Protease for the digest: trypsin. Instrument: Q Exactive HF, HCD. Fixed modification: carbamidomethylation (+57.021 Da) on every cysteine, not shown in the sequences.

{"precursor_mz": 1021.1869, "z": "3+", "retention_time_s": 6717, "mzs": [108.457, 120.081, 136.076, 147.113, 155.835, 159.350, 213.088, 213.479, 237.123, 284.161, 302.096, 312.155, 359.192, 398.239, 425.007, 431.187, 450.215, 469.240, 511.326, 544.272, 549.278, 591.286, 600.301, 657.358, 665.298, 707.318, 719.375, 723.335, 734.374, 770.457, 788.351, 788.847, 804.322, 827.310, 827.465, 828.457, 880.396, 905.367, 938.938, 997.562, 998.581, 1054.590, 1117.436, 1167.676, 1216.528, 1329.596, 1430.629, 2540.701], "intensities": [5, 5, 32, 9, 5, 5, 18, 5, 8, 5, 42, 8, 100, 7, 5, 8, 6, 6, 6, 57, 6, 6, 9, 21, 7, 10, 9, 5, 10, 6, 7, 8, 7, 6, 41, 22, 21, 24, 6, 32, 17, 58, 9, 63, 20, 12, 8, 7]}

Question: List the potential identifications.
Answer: MREEEETPDVITYTTVIGGLGLIGQPDK
Assignment confidence: near certain, 99%

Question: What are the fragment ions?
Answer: 136.076 immonium Y; 147.113 y1; 213.088 int PD; 312.155 int PDV; 359.192 y3; 469.240 y4-H2O; 544.272 y5; 657.358 y6; 665.298 b11^2+; 707.318 b12-NH3^2+; 788.351 b13-H2O^2+; 788.847 b13-NH3^2+; 804.322 b6; 827.465 y8; 905.367 b7; 938.938 b16-H2O^2+; 997.562 y10; 1054.590 y11; 1117.436 b9; 1167.676 y12; 1216.528 b10; 1329.596 b11; 1430.629 b12

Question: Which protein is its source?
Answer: Putative pentatricopeptide repeat-containing protein At1g02420 (At1g02420, Q9FZ19), residues 272 to 299 (not unique: other genes encoding it, 2).

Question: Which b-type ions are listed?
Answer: b6, b7, b9, b10, b11 and b12.

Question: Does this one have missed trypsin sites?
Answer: Yes, 1: after R2.